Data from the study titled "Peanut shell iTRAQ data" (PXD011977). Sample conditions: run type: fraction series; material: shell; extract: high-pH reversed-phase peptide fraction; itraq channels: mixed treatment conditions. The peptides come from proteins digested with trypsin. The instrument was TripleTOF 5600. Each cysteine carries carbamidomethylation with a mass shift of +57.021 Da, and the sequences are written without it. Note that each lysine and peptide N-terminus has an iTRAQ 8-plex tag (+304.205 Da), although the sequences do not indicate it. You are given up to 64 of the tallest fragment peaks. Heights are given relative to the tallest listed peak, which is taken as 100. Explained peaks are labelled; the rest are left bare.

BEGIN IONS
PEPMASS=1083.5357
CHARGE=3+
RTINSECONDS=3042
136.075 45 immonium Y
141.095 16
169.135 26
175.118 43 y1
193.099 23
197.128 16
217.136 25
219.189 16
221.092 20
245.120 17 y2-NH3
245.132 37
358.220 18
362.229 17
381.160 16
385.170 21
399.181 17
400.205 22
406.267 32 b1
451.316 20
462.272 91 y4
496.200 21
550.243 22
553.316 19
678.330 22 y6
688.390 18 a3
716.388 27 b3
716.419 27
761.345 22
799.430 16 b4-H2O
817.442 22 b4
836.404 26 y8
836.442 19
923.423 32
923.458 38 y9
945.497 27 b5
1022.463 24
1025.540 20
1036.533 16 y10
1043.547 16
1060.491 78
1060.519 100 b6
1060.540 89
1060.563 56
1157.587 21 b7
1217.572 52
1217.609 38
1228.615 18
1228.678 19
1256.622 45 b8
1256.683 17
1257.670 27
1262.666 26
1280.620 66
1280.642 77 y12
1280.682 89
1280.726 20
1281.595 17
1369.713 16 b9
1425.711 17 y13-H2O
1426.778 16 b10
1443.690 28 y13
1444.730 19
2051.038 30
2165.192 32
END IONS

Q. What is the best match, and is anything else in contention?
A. TFYTQDPVIGYTDYPFLSGTTDSLSR
Est. probability: 0.99

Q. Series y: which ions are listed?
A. y1, y4, y6, y8, y9, y10, y12 and y13.

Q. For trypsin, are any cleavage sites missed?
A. Missed cleavages: none.

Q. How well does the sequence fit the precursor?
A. The error is -0.5 ppm relative to the theoretical m/z of 1083.5362.